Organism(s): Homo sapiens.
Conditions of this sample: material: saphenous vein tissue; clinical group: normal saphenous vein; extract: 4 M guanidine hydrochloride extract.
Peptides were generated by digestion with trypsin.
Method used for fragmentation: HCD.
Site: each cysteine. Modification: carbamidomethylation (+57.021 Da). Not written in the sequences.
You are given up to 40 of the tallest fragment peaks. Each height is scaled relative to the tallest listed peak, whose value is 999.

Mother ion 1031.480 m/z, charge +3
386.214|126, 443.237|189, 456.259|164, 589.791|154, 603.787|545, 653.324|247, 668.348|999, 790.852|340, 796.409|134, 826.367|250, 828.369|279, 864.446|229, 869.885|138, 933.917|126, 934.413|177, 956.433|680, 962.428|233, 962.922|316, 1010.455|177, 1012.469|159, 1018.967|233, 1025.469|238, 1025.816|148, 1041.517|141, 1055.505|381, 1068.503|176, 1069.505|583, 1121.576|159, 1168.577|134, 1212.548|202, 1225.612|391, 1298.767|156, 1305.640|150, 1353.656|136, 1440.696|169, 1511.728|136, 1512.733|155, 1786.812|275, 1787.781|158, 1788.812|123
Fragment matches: 386.214 -> y4; 443.237 -> y5 +G; 668.348 -> y8 +PGA; 796.409 -> y9 +Q; 1055.505 -> y11 +VC; 1168.577 -> y12 +L; 1225.612 -> y13 +G; 1353.656 -> y14 +Q; 1440.696 -> y15 +S; 1511.728 -> y16 +A; 1786.812 -> y18 +CD; 456.259 -> b4; 828.369 -> b7 +PCD; 956.433 -> b8 +Q; 1069.505 -> b9 +L; 603.787 -> b10(2+) +H; 1305.640 -> b11 +V; 653.324 -> b11(2+); 790.852 -> b13(2+) +CD; 826.367 -> b14(2+) +A; 869.885 -> b15(2+) +S; 933.917 -> b16(2+) +Q; 962.428 -> b17(2+) +G; 1018.967 -> b18(2+) +L; 1068.503 -> b19(2+) +V; 1212.548 -> b21(2+) +CQ; 1010.455 -> b18-NH3(2+); 1041.517 -> a9; 1025.469 -> p-NH3(3+); 934.413 -> b16(2+) iso1; 962.922 -> b17(2+) iso1; 1512.733 -> y16 iso1
Suggested sequence: RLGEPCDQLHVCDASQGLVCQPGAGPGGR isolated at M+1
ID confidence: 0.90
Close rivals: none close
Mods: only the fixed ones | Formula: C125H203N43O43S3 | Calculated monoisotopic mass: 3090.4182 Da | Share of listed intensity explained: 87% | From protein: CCN family member 5 (CCN5, O76076) | Location: 59-87 | Observed mass: 3091.418 Da (M+1 peak)